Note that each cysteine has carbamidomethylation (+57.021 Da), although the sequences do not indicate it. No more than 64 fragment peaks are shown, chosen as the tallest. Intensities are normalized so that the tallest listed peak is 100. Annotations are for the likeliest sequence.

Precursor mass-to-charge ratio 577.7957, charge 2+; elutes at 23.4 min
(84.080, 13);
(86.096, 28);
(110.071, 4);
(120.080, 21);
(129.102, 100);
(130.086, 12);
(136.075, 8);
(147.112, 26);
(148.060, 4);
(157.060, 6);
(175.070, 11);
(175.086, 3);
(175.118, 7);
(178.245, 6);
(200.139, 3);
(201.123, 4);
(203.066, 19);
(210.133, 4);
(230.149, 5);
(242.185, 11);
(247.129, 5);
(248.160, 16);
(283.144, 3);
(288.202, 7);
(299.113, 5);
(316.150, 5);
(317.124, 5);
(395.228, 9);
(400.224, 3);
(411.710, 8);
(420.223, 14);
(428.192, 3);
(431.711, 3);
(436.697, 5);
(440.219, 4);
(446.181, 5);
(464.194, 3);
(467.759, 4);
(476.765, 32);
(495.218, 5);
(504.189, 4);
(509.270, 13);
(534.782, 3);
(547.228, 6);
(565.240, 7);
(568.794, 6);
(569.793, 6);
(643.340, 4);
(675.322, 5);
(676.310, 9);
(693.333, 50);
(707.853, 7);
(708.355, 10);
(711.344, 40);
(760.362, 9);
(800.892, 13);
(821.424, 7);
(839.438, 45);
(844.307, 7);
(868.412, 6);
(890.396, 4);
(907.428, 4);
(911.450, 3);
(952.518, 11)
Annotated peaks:
y1 147.11
y2 248.16
y3 395.23
y4 509.27
y5 711.34
y6 839.44
y6 2+ 420.22
y7 952.52
y7 2+ 476.77
b2 203.07
b3 316.15
b6 760.36
b7 907.43
y1-H2O 129.10
y1-NH3 130.09
y2-H2O 230.15
y5-H2O 693.33
y6-H2O 821.42
y6-NH3 2+ 411.71
y7-H2O 2+ 467.76
b7-NH3 890.40
a2 175.07
prec-H2O 2+ 568.79
int IK 242.19
int W[+15.9949]N 317.12
int W[+15.9949]NF 464.19
int W[+15.9949]NFT 565.24
immonium K-NH3 84.08
immonium L/I 86.10
immonium F 120.08
Interpretation: SDIKW[+15.9949]NFTK
How sure: 90%
Modifications: oxidation on W5
Molecular formula: C53H79N13O16
Calculated mass: 1153.5768 Da
Error: +0.1 ppm
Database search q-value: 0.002
Precursor neutral mass: 1153.577 Da
Stretches of unproven order: S1-D2

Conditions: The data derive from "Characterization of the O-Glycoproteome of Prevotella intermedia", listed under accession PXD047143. Origin (species): Prevotella intermedia ATCC 25611 = DSM 20706. Sample conditions: strain: ATCC 25611. Enzyme used for proteolysis: trypsin. Fragmentation: HCD; instrument: Orbitrap Fusion Lumos.